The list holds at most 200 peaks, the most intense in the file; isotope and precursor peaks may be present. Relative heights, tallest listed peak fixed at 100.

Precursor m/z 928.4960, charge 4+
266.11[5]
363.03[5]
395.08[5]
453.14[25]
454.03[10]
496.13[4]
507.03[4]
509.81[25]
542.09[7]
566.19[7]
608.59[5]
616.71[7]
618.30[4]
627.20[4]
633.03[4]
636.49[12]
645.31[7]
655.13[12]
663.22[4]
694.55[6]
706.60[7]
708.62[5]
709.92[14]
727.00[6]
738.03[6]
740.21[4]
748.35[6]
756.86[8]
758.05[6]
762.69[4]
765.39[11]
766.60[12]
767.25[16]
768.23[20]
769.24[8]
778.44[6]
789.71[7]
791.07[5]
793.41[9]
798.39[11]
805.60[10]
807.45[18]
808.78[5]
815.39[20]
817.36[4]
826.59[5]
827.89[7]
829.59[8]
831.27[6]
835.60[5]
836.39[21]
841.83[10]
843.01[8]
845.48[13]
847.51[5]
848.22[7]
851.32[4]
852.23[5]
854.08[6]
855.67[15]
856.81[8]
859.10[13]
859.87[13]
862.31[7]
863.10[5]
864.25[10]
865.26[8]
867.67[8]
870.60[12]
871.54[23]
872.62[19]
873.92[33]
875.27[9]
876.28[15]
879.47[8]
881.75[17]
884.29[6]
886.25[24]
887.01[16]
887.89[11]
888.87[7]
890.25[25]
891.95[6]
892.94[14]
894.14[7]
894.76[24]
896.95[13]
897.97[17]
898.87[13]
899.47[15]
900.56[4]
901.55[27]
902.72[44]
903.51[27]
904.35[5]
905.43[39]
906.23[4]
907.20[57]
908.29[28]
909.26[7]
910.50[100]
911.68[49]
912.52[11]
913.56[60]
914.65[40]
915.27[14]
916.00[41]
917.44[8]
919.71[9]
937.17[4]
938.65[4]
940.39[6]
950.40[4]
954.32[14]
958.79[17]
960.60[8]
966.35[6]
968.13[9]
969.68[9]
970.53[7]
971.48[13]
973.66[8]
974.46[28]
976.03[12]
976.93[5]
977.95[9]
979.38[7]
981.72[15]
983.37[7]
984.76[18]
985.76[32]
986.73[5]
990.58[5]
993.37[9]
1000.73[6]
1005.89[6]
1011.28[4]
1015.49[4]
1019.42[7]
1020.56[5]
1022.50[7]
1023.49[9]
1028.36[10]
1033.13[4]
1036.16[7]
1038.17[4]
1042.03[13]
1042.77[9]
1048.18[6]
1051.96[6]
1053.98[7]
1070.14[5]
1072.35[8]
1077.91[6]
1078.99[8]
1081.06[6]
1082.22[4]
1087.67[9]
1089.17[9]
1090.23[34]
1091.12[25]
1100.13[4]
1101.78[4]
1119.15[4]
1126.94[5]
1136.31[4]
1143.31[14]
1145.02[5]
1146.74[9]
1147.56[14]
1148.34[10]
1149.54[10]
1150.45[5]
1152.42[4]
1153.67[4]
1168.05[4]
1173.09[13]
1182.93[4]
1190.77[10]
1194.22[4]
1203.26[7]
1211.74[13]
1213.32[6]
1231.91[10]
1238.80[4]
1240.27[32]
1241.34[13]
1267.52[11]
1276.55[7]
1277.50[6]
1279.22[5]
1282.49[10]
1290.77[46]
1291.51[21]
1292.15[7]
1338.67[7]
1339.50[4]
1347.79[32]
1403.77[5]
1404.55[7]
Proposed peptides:
1. H[Carbamidomethyl]AFEIIHLLTGENPLQVLVNAIINSGPREDSTR - 0.30
2. [Carbamidomethyl]-HAFEIIHLLTGENPLQVLVNAIINSGPREDSTR - 0.30
3. HAFE[Carbamidomethyl]IIHLLTGENPLQVLVNAIINSGPREDSTR - 0.10
4. HAFEIIH[Carbamidomethyl]LLTGENPLQVLVNAIINSGPREDSTR - 0.05
5. other - 0.25
Measured neutral mass: 3709.955 Da
Identified fragments for the leading candidate:
266.11 b2
509.81 b8^2
709.92 b12^2
765.39 y14^2 or y21^3
815.39 b14^2 or y15^2
871.54 y16^2
899.47 y8-H2O
900.56 y8-H2O iso1
905.43 b7
906.23 b7 iso1
917.44 y8
985.76 b17^2
1042.03 b18^2 or y19^2
1090.23 y20^2
1211.74 y22^2
1240.27 y23^2
1290.77 y24^2

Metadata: Sample details: material: liver. Peptides were produced with trypsin as the protease. Fragmentation was done with CID. Fragment m/z values are accurate only to about 0.5.